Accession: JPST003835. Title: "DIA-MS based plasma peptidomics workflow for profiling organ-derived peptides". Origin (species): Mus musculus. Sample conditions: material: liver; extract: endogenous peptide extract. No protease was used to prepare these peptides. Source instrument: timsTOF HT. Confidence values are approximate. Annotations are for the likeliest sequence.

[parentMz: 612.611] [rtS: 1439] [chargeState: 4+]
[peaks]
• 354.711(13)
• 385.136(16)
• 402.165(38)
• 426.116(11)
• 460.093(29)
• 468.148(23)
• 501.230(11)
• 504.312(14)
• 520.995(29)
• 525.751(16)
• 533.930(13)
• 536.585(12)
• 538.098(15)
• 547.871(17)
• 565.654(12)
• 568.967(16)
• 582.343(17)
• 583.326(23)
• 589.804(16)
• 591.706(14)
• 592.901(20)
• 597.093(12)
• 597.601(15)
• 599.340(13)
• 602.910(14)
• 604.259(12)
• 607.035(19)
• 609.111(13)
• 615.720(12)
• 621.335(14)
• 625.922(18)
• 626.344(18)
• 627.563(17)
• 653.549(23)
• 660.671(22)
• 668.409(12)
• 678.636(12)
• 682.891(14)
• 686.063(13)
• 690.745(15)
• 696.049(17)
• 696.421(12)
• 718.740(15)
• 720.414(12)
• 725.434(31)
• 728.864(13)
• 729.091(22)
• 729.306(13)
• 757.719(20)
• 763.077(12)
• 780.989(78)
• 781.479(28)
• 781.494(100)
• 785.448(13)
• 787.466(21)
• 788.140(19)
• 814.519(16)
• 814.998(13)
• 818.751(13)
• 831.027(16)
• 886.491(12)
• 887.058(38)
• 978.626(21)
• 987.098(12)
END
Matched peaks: 668.409 (y11^2+), 780.989 (y13^2+), 520.995 (y13^3+), 887.058 (y15^2+), 591.706 (y15^3+), 987.098 (y17^2+), 696.421 (y18^3+), 725.434 (y19^3+), 787.466 (y21^3+), 604.259 (b6), 402.165 (internal-SNEA), 781.494 (y13^2+ isotope)
Rank 1: SSVSNEALVPKQDLPQIKRPLK
Certainty: highly likely, 90%
Lower-ranked matches: none
PTMs: none; Formula: C108H187N31O33; Calculated monoisotopic mass: 2446.3908 Da; Bond coverage: 8 of 21; Protein match: Required for meiotic nuclear division protein 1 homolog (Rmnd1, Q8CI78); Protein positions: 129-150; Taxon: Mus musculus; Stretches of unproven order: S2-V3, L8-V9, P10-K11, Q12-K22